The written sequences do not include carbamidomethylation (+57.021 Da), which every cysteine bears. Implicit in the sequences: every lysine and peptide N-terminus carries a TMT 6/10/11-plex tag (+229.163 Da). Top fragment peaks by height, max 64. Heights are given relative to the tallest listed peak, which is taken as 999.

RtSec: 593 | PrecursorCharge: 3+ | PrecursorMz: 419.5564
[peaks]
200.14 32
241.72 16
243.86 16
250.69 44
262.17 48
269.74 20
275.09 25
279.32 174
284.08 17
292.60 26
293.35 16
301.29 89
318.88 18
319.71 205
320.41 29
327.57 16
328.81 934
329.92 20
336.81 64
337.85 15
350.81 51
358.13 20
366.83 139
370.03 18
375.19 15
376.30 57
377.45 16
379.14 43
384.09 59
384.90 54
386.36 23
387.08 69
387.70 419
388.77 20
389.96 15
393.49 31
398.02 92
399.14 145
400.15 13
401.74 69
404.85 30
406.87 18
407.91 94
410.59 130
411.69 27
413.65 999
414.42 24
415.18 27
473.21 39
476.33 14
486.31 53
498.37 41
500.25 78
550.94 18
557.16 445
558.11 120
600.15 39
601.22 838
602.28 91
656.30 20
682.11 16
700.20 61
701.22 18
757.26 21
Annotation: y2 +SR at 262.17; y3 +H at 399.14; y4 +T at 500.25; y5 +G at 557.16; y5^2 at 279.32; y6 +V at 656.30; y6^2 at 328.81; y7^2 +D at 386.36; b3 +AGQ at 486.31; b4 +D at 601.22; b5 +V at 700.20; b6 +G at 757.26; b8^2 +TH at 498.37; b1 or b4^2 at 301.29; y9^3 or y6-H2O^2 at 319.71; precursor-H2O^3 at 413.65; y3 isotope at 400.15; y5 isotope at 558.11; b4 isotope at 602.28; b5 isotope at 701.22
Best hit: AGQDVGTHSR (almost certain)
Modified residues: only the fixed ones
Chemical formula: C48[13C]4H86N17[15N]O18
Calculated monoisotopic mass: 1255.6472 Da
Share of listed intensity explained: 68%
Species: Mus musculus
Observed mass: 1255.647 Da
Order not fixed by the main ion series: A1-Q3, S9-R10

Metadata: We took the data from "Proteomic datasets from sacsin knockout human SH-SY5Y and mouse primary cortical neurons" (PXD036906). Organism of origin: Mus musculus. For digestion, trypsin was used. Fragmentation type: CID. MS2 resolution: low (0.5 m/z tolerance).